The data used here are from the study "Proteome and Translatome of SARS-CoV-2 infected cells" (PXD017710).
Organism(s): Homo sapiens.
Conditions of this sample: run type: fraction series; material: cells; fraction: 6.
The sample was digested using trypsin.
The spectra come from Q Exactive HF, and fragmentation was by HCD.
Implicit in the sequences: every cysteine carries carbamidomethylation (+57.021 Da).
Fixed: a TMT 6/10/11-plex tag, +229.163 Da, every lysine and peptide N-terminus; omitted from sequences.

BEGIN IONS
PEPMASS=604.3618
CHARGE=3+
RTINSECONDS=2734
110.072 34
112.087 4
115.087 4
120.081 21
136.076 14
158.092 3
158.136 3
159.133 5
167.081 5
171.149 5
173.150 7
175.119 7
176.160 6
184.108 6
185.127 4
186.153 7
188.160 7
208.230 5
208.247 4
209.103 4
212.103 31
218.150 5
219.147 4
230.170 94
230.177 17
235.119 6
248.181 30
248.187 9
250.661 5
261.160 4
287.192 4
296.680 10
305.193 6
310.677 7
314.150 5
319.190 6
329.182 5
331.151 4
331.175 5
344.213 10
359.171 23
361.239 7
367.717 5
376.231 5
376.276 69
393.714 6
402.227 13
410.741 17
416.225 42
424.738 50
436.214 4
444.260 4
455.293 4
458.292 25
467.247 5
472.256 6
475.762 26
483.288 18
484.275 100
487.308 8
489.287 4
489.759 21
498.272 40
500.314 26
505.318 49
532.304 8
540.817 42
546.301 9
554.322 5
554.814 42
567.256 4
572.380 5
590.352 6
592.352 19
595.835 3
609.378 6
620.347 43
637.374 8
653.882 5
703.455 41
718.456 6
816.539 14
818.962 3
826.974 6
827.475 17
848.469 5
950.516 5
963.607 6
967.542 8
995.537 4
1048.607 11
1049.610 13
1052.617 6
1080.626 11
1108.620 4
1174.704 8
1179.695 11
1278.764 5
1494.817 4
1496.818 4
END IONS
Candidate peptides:
1. NRHPNFLVVEK [almost certain]
PTMs: only the fixed ones
Elemental formula: C77[13C]8H137N21[15N]2O20
Mass error: +0.9 ppm
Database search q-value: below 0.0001
Protein's organism: Homo sapiens
Fragment assignments:
* 376.276 = y1
* 505.318 = y2
* 703.455 = y4
* 816.539 = y5
* 963.607 = y6
* 1174.704 = y8
* 344.213 = b1
* 500.314 = b2
* 250.661 = b2++
* 637.374 = b3
* 319.190 = b3++
* 367.717 = b4++
* 848.469 = b5
* 424.738 = b5++
* 995.537 = b6
* 498.272 = b6++
* 1108.620 = b7
* 554.814 = b7++
* 653.882 = b9++
* 487.308 = y2-H2O
* 483.288 = b2-NH3
* 620.347 = b3-NH3
* 310.677 = b3-NH3++
* 416.225 = b5-NH3++
* 489.759 = b6-NH3++
* 546.301 = b7-NH3++
* 595.835 = b8-NH3++
* 609.378 = a3
* 967.542 = a6
* 1080.626 = a7
* 184.108 = PN-CO internal
* 212.103 = PN internal
* 235.119 = HP internal
* 261.160 = FL internal
* 359.171 = PNF internal
* 472.256 = PNFL internal
* 110.072 = immonium H
* 112.087 = immonium R-NH3
* 120.081 = immonium F
* 230.170 = whole tag